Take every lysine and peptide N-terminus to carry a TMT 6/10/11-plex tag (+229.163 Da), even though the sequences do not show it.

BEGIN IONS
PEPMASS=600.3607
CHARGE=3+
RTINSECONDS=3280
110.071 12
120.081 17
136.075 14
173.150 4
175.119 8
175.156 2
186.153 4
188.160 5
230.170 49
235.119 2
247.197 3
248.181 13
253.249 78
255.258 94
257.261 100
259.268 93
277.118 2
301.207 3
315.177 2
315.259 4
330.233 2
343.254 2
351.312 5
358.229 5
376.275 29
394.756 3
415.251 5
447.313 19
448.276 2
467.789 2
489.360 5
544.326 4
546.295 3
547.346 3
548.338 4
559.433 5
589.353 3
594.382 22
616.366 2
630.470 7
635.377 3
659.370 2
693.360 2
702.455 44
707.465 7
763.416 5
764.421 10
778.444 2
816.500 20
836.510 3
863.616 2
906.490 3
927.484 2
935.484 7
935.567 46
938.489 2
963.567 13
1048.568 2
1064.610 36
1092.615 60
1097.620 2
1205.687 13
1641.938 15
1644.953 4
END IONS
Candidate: KDNFEIFAK - 99%
Molecular formula: C76[13C]12H138N15[15N]3O21; Monoisotopic mass: 1798.0598 Da; Explained intensity: 41%; Backbone bonds with an ion: 7 of 8; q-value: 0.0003; Protein: Hyaluronan/mRNA-binding protein domain-containing protein (KIW84_033284, A0A9D4XWH1); Protein positions: 275-283; Organism: Pisum sativum; Measured neutral mass: 1798.060 Da; Order taken from the database: K1-D2
Assignments:
  1092.615 b5
  230.170 intact tag
  935.567 a4
  702.455 b2
  1064.610 a5
  376.275 y1
  594.382 y3
  816.500 b3
  447.313 y2
  120.081 imm. F
  963.567 b4
  1205.687 b6
  707.465 y4
  559.433 a1
  836.510 y5
  1097.620 y7

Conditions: The sample originates from Lathyrus oleraceus subsp. oleraceus. Conditions of this sample: material: seed protein isolate. Enzyme used for proteolysis: trypsin. Spectrometer: Q Exactive.